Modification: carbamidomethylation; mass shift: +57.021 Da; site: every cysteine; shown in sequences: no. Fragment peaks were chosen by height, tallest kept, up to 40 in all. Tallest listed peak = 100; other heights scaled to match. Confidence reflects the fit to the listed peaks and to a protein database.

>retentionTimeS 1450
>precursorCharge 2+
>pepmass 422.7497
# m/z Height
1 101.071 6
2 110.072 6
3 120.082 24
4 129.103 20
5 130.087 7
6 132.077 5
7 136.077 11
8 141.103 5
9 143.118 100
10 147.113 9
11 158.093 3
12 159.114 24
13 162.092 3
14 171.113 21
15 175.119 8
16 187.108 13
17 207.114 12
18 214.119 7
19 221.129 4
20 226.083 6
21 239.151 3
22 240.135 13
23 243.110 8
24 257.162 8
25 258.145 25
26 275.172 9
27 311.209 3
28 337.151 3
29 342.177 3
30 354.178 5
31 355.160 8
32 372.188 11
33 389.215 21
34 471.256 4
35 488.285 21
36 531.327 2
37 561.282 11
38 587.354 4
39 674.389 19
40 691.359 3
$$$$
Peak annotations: 147.113 [y1]; 275.172 [y2]; 389.215 [y3]; 488.285 [y4]; 587.354 [y5]; 674.389 [y6]; 171.113 [b2]; 258.145 [b3]; 129.103 [y1-H2O]; 130.087 [y1-NH3]; 257.162 [y2-H2O]; 372.188 [y3-NH3]; 471.256 [y4-NH3]; 240.135 [b3-H2O]; 143.118 [a2]; 159.114 [SV-CO internal]; 187.108 [SV internal]; 214.119 [VN internal]; 243.110 [NQ internal]; 342.177 [VNQ internal]; 101.071 [immonium Q]
Proposed peptide: GLSVVNQK
Certainty: 0.99
Alternatives: -
Bond coverage: 6 of 7

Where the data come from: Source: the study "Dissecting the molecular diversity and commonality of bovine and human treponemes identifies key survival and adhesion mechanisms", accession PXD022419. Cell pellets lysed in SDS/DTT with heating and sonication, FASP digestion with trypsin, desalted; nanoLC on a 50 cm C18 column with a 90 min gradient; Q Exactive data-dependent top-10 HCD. The sample: material: cell pellet. For digestion, trypsin was used. Acquired on Q Exactive.